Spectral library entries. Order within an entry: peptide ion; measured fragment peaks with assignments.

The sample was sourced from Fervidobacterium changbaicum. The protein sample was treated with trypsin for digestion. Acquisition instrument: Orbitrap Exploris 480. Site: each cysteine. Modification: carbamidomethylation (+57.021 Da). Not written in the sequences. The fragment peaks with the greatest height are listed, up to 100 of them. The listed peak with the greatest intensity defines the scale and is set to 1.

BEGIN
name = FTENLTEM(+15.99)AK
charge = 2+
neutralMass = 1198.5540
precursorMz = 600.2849
         m/z          int        label
--------------------------------------
      120.08        0.228        imm F
      120.09        0.014
      129.10        0.035       y1-H2O
      130.09        0.013       y1-NH3
      131.08        0.148
      133.04        0.078
      136.08        0.401
      136.09        0.020
      147.11        0.022           y1
      157.06        0.030
      158.09        0.012
      173.13        0.014
      175.12        0.126
      176.11        0.082
      179.05        0.042
      185.09        0.088
      196.01        0.044
      200.14        0.013       y2-H2O
      203.10        0.013
      213.03        0.230
      213.06        0.018
      213.09        0.017
      218.15        0.017           y2
      220.07        0.192
      221.13        0.086           a2
      226.08        0.017
      226.55        0.124
      226.58        0.013
      229.16        0.026
      231.04        0.022
      231.12        0.069       b2-H2O
      244.09        0.026
      246.13        0.011
      248.07        0.557
      249.12        0.042           b2
      250.07        0.022
      251.10        0.018
      255.15        0.102
      272.07        0.013
      272.17        0.489
      276.10        0.208
      277.11        0.014
      279.10        0.015
      280.11        0.025
      289.10        0.013
      292.10        0.031
      296.10        0.106
      301.19        0.012     y3-CH4SO
      302.11        0.013
      313.12        0.012
      320.12        0.070
      324.10        0.029
      345.14        0.016 internal-TEN
      360.15        0.013       b3-H2O
      365.18        0.021           y3
      368.23        0.017
      385.16        0.014
      385.26        0.095
      402.18        0.019
      404.12        0.024
      407.16        0.036
      411.13        0.028
      412.21        0.015
      424.18        0.015
      430.23        0.019     y4-CH4SO
      439.13        0.034
      440.14        0.012
      494.23        0.021           y4
      526.16        0.019
      531.28        0.059     y5-CH4SO
      543.19        0.011
      545.29        0.201
      547.73        0.013
      567.19        0.025
      571.38        0.012
      589.26        0.012
      595.28        0.065           y5
      655.33        0.025
      656.32        0.113
      673.34        0.379
      708.36        0.025           y6
      758.40        0.039     y7-CH4SO
      770.36        0.013
      771.35        0.039
      788.37        0.590
      804.38        0.012       y7-H2O
      822.40        0.038           y7
      860.43        0.015
      869.43        0.014
      887.44        0.048     y8-CH4SO
      933.42        0.029       y8-H2O
      934.41        0.047       y8-NH3
      951.43        1.000           y8
      962.41        0.015
      972.43        0.014
      988.49        0.019     y9-CH4SO
     1052.49        0.023           y9
     1111.47        0.012
     1112.48        0.012
     1121.46        0.014
END
Chance of being right: 99%